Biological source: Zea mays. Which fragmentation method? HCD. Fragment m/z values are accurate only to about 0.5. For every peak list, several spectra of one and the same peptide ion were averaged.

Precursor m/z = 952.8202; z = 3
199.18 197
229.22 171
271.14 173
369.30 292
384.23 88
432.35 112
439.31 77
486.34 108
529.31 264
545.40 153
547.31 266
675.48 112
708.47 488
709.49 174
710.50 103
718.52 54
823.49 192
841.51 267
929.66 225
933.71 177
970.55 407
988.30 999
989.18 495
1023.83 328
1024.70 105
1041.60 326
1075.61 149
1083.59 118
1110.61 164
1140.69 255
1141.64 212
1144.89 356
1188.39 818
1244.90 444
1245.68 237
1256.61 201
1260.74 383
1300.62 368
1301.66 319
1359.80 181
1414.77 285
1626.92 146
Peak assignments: y17(2+) at 988.30 | y22(2+) at 1188.39 | y5 at 708.47 | y23(2+) at 1244.90 | y7 at 970.55 | y10 at 1300.62 | y21(2+) at 1144.89 | y18(2+) at 1023.83 | y10 13C at 1301.66 | b4 at 369.30 | b13(2+) at 547.31 | y9 at 1140.69 | y9 13C at 1141.64 | y6 at 823.49 | y5 13C at 709.49 | y4 at 545.40 | y13 at 1626.92 | y8 at 1083.59 | y3 at 432.35
Interpretation: IGVVLSGGQAPGGHNVIC(cam)GIFDYLQER - near certain
PTMs: carbamidomethylation on C18; Elemental formula: C126H198N36O38S; Monoisotopic mass: 2855.4388 Da; Share of listed intensity explained: 59%; Stretches of unproven order: I1-V4, G7-Q9, P11-G13, N15-I17, Q25-R27